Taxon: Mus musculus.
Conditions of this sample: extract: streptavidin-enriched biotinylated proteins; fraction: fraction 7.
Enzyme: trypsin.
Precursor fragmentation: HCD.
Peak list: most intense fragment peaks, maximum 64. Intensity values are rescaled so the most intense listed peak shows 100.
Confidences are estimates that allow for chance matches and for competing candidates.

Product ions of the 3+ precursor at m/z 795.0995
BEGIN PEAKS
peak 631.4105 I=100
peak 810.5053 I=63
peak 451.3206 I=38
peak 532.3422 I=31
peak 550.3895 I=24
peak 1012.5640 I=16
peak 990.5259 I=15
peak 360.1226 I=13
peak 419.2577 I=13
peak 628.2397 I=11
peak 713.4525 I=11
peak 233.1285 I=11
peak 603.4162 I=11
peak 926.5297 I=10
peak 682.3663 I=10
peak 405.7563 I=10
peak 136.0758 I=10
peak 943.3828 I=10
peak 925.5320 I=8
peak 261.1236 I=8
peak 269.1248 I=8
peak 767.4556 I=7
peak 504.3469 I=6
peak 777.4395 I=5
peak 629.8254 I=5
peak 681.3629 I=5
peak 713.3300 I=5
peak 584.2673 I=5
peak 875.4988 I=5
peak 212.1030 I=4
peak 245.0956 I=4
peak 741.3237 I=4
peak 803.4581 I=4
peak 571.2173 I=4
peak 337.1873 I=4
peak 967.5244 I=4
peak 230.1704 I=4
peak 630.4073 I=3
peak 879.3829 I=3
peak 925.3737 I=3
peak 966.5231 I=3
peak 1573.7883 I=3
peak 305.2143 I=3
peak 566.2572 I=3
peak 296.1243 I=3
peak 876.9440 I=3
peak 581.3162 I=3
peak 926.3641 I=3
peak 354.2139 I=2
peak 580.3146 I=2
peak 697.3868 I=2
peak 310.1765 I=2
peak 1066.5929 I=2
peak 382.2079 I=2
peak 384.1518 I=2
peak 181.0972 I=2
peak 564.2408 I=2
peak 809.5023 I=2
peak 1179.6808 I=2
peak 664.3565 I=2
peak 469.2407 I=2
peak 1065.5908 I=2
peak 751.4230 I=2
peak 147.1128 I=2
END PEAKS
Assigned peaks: b3 (631.4105); y4 (810.5053); y1 (451.3206); b2 (532.3422); y2 (550.3895); y6 (1012.5640); b6 (990.5259); int(PM[Oxidation]D) (360.1226); b1 (419.2577); int(PM[Oxidation]DPNG) (628.2397); y3 (713.4525); int(PY-CO) (233.1285); a3 (603.4162); b6-CH4SO (926.5297); y4²⁺ (405.7563); Y immonium (136.0758); y5 (925.5320); int(PY) (261.1236); int(PNG) (269.1248); a2 (504.3469); int(PNGLSD) (584.2673); b5 (875.4988); int(PN) (212.1030); int(PM[Oxidation]) (245.0956); int(PM[Oxidation]DPN) (571.2173); b12 (1573.7883); tag ion (305.2143); y13²⁺ (876.9440); y10²⁺ (697.3868); int(PNGL) (382.2079); int(DPNG) (384.1518); int(PNGLS) (469.2407)
Interpretation: [TMTpro]-NLVPM[Oxidation]DPNGLSDPYVK[TMTpro]
Assignment confidence: 99%
Formula: C94[13C]14H173N21[15N]4O32S
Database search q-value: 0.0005
Measured neutral mass: 2382.277 Da
Residues the ladder does not order: P4-M5, P7-L10